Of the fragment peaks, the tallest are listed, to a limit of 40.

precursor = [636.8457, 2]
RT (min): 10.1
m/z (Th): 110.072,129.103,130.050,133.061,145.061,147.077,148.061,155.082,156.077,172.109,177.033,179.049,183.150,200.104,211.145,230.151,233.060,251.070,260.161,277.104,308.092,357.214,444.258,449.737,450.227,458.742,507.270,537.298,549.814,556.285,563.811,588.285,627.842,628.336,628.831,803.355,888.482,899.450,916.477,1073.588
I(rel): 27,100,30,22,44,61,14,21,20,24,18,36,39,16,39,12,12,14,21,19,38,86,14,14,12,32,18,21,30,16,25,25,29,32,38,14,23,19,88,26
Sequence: QAPARPASHPLQ 90%
Formula: C55H89N19O16; Monoisotopic mass: 1271.6735 Da; Matched intensity: 57%; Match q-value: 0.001; Source protein: Coiled-coil-helix-coiled-coil-helix domain containing 10 (Chchd10, Q7TNL9); Position in protein: 83-94; Organism: Mus musculus
Interpreted peaks: y_1 = 147.077, y_2 = 260.161, y_3 = 357.214, y_10 = 1073.588, y_10^2+ = 537.298, b_2 = 200.104, b_9 = 916.477, b_9^2+ = 458.742, b_10^2+ = 507.270, b_11^2+ = 563.811, y_1-NH3 = 130.050, b_9-NH3 = 899.450, b_9-H2O^2+ = 449.737, b_9-NH3^2+ = 450.227, a_2 = 172.109, a_9 = 888.482, prec-H2O^2+ = 627.842, prec-NH3^2+ = 628.336, internal PL-CO = 183.150, internal PL = 211.145, Imm-H = 110.072

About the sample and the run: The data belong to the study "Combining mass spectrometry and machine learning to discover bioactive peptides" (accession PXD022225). The sample derives from Mus musculus. Recorded for this sample: material: liver; strain: C57BL/KS; genotype: Lepr db/+; health: lean control; time: age 15 weeks. Peptides analyzed as is, no protease digest. The technique used to fragment the peptides was HCD.